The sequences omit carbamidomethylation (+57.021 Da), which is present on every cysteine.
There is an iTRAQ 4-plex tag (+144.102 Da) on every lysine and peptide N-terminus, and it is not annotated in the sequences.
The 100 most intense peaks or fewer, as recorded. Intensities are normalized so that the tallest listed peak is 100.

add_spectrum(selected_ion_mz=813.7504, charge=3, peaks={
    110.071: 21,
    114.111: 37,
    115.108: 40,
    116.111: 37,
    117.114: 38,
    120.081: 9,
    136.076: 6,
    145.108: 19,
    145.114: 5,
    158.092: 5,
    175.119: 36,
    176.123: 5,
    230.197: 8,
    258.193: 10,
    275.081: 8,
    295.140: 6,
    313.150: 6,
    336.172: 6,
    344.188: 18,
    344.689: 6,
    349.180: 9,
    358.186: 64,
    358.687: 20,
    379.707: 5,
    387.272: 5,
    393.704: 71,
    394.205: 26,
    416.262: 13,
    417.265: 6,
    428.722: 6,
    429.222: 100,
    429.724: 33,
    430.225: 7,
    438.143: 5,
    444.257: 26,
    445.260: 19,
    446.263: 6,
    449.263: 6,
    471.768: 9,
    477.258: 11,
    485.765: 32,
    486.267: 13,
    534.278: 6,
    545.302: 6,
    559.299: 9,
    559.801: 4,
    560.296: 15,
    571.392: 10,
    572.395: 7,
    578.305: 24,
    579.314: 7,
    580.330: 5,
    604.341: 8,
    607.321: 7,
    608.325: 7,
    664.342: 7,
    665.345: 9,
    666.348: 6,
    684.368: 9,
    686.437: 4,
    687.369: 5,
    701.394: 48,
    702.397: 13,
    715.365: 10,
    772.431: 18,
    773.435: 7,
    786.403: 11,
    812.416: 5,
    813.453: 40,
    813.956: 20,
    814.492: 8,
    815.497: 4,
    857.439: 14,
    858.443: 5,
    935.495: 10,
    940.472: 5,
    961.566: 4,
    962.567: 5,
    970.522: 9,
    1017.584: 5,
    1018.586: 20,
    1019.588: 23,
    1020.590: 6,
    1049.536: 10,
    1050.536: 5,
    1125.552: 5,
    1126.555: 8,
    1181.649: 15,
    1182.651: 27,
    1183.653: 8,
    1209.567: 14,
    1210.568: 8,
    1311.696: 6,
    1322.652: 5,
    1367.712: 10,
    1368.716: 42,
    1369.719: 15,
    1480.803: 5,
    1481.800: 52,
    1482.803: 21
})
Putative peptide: AGGFTHAALFICNYAPGGTLTR - 99%
Monoisotopic mass: 2438.2287 Da
Precursor mass error: +0.3 ppm
Intensity explained: 61%
Source protein: GLIPR1-like protein 2 (Glipr1l2, Q9CQ35)
Location: 178-199
Measured neutral mass: 2438.229 Da
Fragment assignments: 110.071 -> imm H, 114.111 -> tag reporter, 115.108 -> tag reporter, 116.111 -> tag reporter, 117.114 -> tag reporter, 120.081 -> imm F, 136.076 -> imm Y, 145.108 -> whole tag, 158.092 -> y1-17, 175.119 -> y1, 176.123 -> y1 13C, 275.081 -> int. CN, 313.150 -> int. PGGT, 349.180 -> b6-18(2+), 358.186 -> b6(2+), 358.687 -> b6(2+) 13C, 393.704 -> b7(2+), 394.205 -> b7(2+) 13C, 429.222 -> b8(2+), 429.724 -> b8(2+) 13C, 430.225 -> b8(2+) 13C2, 438.143 -> int. CNY, 449.263 -> a4, 477.258 -> b4, 485.765 -> b9(2+), 486.267 -> b9(2+) 13C, 534.278 -> int. LFIC, 559.299 -> b10(2+), 559.801 -> b10(2+) 13C, 560.296 -> b5-18, 578.305 -> b5, 604.341 -> y6, 684.368 -> y7-17, 687.369 -> a6, 701.394 -> y7, 702.397 -> y7 13C, 715.365 -> b6, 772.431 -> y8, 773.435 -> y8 13C, 786.403 -> b7, 857.439 -> b8, 858.443 -> b8 13C, 935.495 -> y9, 970.522 -> b9, 1049.536 -> y10, 1050.536 -> y10 13C, 1209.567 -> y11, 1210.568 -> y11 13C, 1322.652 -> y12

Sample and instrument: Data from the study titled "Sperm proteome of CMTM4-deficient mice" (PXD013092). This sample is of Mus musculus origin. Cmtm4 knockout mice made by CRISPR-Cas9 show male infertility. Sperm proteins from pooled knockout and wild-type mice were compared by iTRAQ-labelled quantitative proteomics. Proteolysis was carried out with trypsin. Measurements were performed with Q Exactive as the instrument.